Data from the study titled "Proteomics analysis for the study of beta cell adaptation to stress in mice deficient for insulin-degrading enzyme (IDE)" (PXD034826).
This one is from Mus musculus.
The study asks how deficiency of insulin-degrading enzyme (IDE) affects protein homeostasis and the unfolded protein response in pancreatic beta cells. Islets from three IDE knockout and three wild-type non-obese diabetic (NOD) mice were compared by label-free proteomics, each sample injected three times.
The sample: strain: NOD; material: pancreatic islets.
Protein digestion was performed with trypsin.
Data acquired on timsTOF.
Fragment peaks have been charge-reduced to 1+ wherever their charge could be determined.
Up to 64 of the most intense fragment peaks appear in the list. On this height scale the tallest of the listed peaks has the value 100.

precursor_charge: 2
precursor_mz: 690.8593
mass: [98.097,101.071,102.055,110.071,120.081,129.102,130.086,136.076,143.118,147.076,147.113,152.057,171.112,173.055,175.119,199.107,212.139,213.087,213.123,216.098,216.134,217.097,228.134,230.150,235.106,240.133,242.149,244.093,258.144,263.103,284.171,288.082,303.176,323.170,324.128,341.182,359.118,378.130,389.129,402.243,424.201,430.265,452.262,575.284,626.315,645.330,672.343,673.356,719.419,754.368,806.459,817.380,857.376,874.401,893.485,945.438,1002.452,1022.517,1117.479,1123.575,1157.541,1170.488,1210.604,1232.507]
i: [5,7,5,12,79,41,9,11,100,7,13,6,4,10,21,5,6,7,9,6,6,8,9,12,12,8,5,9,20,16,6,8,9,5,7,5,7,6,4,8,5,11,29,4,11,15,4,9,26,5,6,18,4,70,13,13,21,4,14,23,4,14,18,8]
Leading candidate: (+57.02)-ISTESSPGLPAHK (0.80) or another sequence or form (0.20)
Neutral mass: 1379.704 Da
Annotation:
y1 +K	147.113
y2 +H	284.171
y4 +PA	452.262
y7 +PGL	719.419
y8 +S	806.459
y9 +S	893.485
y10 +E	1022.517
y11 +T	1123.575
y12 +S	1210.604
b1 +(+57.02)-I	171.112
b2 +S	258.144
y1-H2O	129.102
y1-NH3	130.086
y6-NH3²⁺	303.176
b2-H2O	240.133
b3-H2O	341.182
a1	143.118
a2	230.150
imm E	102.055
imm H	110.071